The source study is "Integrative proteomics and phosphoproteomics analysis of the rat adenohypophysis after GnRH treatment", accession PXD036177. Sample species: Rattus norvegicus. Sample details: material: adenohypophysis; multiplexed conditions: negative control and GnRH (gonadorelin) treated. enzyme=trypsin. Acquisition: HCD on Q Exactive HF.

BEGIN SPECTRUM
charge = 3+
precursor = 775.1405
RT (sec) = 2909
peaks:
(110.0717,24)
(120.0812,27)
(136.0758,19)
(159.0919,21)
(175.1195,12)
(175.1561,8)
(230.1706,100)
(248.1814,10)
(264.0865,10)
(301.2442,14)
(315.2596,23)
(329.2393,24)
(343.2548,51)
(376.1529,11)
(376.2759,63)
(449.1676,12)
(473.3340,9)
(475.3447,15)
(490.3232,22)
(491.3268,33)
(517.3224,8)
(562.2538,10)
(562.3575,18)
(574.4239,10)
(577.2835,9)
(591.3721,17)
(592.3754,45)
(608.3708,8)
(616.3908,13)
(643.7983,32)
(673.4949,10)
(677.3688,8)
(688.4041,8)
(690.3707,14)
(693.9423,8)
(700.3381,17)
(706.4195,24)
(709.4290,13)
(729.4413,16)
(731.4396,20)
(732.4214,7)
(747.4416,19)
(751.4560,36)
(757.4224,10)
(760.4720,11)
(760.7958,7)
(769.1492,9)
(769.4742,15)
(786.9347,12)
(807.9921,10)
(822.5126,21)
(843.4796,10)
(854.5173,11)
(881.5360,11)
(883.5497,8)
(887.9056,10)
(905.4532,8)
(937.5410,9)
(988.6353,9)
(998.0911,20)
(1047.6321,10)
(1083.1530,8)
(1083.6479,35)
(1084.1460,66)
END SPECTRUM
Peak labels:
120.08 → F immonium
159.09 → W immonium
230.17 → intact tag
301.24 → a1
329.24 → b1
376.28 → y1
517.32 → b3
562.36 → y2
616.39 → b4
693.94 → b9++
709.43 → y3
747.44 → y8++
751.46 → b10++
769.15 → prec-H2O+++
769.47 → prec-NH3+++
807.99 → b11++
822.51 → y4
854.52 → y10++
881.54 → b12++
883.55 → b7-H2O
937.54 → y5
998.09 → y13++
Candidates: {"[TMT6plex]-VSTVLTAQK[TMT6plex]DLFWK[TMT6plex]": "99%"}
PTMs: a TMT 6/10/11-plex tag on the N-terminus, a TMT 6/10/11-plex tag on K9 and a TMT 6/10/11-plex tag on K14 | Calculated mass: 2322.3920 Da | Share of listed intensity explained: 40% | Backbone bonds with an ion: 9 of 13 | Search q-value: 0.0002 | Precursor neutral mass: 2322.400 Da | Order taken from the database: S2-T3, L5-T6, A7-K9